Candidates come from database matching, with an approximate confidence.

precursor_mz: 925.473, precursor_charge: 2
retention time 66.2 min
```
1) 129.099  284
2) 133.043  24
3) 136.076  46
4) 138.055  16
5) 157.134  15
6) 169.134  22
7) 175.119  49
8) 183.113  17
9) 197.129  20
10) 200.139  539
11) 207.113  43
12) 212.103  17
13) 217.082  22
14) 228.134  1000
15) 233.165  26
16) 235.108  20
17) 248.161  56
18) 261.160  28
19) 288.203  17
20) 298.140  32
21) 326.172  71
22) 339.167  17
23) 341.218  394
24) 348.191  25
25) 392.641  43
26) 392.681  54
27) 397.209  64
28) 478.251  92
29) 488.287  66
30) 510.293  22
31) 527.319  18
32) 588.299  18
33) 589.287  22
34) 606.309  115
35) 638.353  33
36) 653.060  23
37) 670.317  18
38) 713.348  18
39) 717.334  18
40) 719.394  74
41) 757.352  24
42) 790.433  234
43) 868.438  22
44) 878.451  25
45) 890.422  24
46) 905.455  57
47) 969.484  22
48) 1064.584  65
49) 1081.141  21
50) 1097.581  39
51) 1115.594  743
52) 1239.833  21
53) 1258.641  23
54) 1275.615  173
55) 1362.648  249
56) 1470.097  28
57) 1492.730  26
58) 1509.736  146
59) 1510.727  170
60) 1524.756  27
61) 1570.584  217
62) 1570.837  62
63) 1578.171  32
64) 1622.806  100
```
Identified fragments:
imm C(cam) 133.043
a2 200.139
internal-FS-CO 207.113
b2 228.134
internal-IF-CO 233.165
internal-FS 235.108
y2 248.161
internal-IF 261.160
internal-PLD 326.172
b3 341.218
internal-IFS 348.191
internal-PLDA 397.209
y4 478.251
b4 488.287
internal-PLDAL 510.293
y5-H2O 588.299
y5-NH3 589.287
y5 606.309
internal-PLDALQ 638.353
b6-H2O 717.334
y6 719.394
y7 790.433
y8 905.455
y10-H2O 1097.581
y10 1115.594
y11 1275.615
y12 1362.648
y13 1509.736
y13 M+1 1510.727
y14 1622.806
Best candidate: (cam)-VAIFSC(cam)PLDALQTETK (75%)
Measured neutral mass: 1848.931 Da

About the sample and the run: Source species: Schistosoma mansoni. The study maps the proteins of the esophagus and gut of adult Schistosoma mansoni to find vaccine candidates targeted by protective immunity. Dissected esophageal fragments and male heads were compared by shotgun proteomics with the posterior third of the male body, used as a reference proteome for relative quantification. The sample: material: esophageal fragment; time: adult, 45 days after mouse infection. Protease: trypsin.